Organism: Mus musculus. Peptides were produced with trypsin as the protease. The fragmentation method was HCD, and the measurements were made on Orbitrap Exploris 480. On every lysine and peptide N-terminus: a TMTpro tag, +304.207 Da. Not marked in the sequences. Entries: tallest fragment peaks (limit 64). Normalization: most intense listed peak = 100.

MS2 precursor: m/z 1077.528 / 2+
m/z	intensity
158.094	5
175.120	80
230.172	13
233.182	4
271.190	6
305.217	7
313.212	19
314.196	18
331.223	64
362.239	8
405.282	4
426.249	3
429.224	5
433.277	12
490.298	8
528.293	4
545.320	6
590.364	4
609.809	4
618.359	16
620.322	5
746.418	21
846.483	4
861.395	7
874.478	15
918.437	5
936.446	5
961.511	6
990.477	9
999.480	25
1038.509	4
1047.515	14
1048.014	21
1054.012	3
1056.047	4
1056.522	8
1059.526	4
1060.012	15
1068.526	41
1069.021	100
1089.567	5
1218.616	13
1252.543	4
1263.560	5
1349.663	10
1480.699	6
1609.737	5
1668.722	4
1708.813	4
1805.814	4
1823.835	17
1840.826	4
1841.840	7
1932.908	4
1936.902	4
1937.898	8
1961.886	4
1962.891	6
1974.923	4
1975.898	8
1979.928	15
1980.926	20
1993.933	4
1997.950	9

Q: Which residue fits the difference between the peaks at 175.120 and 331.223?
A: The step is 156.103; arginine (R) has residue mass 156.101 and matches it.

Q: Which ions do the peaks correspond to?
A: y1-NH3 158.094; y1 175.120; cleaved tag 305.217; y2-H2O 313.212; y2-NH3 314.196; y2 331.223; b1 362.239; a2 405.282; y3-NH3 429.224; b2 433.277; b3 490.298; y4-NH3 528.293; y4 545.320; a4 590.364; b4 618.359; b5 746.418; a6 846.483; y14 2+ 861.395; b6 874.478; y7-H2O 918.437; y7 936.446; b7 961.511; b15 2+ 990.477; prec-H2O 2+ 1068.526; prec-NH3 2+ 1069.021; b8 1089.567; b9 1218.616; y10-NH3 1263.560; b10 1349.663; b11 1480.699; b12 1609.737; b13 1708.813; b14-H2O 1805.814; b14 1823.835; b15 1979.928; b15 isotope 1980.926

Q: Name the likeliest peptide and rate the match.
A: GAGQQQSQEMMEVDRR
Confidence in the match: 99%
Lower-ranked matches: n/a

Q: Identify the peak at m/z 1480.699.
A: m/z 1480.699 is labelled b11, which refers to the first 11 residues (GAGQQQSQEMM), charge 1+.

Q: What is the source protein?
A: Protein phosphatase 1 regulatory subunit 7 (Ppp1r7, Q3UM45), residues 6 to 21.

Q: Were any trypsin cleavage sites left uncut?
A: The sequence shows 1: after R15.